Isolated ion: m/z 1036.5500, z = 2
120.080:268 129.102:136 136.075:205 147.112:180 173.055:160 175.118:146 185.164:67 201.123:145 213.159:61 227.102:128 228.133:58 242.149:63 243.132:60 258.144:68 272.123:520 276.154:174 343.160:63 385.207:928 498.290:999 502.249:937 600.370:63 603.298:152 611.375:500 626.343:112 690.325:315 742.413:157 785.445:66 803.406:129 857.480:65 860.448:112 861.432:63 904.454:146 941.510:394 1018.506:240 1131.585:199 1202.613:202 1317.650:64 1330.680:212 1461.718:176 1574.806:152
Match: [+43.0058]-EVLLLMQALNTLSTPEEK
P(correct): 99%
Alternative assignments: none in contention
PTMs: carbamylation on the N-terminus | Precursor error: -0.8 ppm | Bonds covered: 16 of 17 | Order not shown by the fragments: P15-E16
Labelled peaks: {"129.10": "y1-H2O", "147.11": "y1", "173.06": "b1", "185.16": "internal VL-CO", "201.12": "internal LS", "213.16": "internal VL", "227.10": "internal PE", "228.13": "internal LN", "258.14": "y2-H2O", "272.12": "b2", "276.15": "y2", "385.21": "b3", "498.29": "b4", "502.25": "y4", "603.30": "y5", "611.38": "b5", "690.33": "y6", "742.41": "b6", "803.41": "y7", "904.45": "y8", "941.51": "b8", "1018.51": "y9", "1131.59": "y10", "1202.61": "y11", "1330.68": "y12", "1461.72": "y13", "1574.81": "y14"}

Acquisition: This one is from Homo sapiens. Sample conditions: run type: fraction series; strain: HEK293; material: cells; dose: 1 mg peptide; fraction: 01. The digestion used trypsin. Fragmented using HCD.